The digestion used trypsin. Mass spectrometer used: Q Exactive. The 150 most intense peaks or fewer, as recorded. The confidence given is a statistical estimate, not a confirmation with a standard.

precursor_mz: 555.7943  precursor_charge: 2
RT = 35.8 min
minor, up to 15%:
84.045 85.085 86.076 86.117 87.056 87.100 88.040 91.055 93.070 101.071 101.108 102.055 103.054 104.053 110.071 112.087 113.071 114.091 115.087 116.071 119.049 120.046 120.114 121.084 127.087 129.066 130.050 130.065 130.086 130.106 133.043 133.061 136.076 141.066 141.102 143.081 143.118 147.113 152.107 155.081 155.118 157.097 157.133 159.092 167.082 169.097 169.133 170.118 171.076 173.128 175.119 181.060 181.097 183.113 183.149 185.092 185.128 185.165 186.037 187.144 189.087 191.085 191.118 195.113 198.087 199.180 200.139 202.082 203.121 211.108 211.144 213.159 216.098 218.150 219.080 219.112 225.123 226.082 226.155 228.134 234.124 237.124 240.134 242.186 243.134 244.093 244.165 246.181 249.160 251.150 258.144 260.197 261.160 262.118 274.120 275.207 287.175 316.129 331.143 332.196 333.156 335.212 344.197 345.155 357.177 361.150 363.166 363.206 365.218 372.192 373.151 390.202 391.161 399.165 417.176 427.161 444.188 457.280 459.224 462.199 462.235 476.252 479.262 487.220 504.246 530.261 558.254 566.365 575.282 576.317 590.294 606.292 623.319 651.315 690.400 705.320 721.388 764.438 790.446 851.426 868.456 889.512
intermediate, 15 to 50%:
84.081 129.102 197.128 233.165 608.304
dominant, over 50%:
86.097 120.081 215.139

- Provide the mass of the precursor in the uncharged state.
  1109.574 Da, obtained as 2 × (m/z − 1.00728).

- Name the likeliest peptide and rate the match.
  EIFIENFAK
How sure: 99%

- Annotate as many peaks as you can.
  imm(L/I) 86.097 | imm(F) 120.081 | a2 215.139 | y1-H2O 129.102 | imm(K-NH3) 84.081 | y5 608.304 | int. IF-CO 233.165 | y6 721.388 | y1 147.113 | b2 243.134 | y7 868.456 | imm(E-H2O) 84.045 | y2 218.150 | y4 479.262 | a1 102.055 | y3 365.218 | int. EN 244.093 | y1-NH3 130.086 | imm(F) iso1 121.084 | int. ENF 391.161 | int. IF 261.160 | y5-H2O 590.294 | int. NF 262.118 | int. ENF-H2O 373.151 | imm(N) 87.056 | b2-H2O 225.123 | int. IEN 357.177 | imm(L/I) iso1 87.100 | int. FIEN 504.246 | int. NF-CO 234.124 | b3-H2O 372.192 | y2-H2O 200.139 | int. NFA 333.156 | b3 390.202 | int. EN-H2O 226.082 | int. ENFA 462.199 | y4-NH3 462.235 | int. EN-CO 216.098 | y4²⁺ 240.134 | imm(K-NH3) iso1 85.085 | imm(K) 101.108 | int. FA 219.112 | y7-NH3 851.426 | int. FA-CO 191.118

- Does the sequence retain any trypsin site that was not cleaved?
  Count: 0.

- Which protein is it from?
  DUF1682 domain-containing protein (PF3D7_0318900, O77369), residues 118 to 126.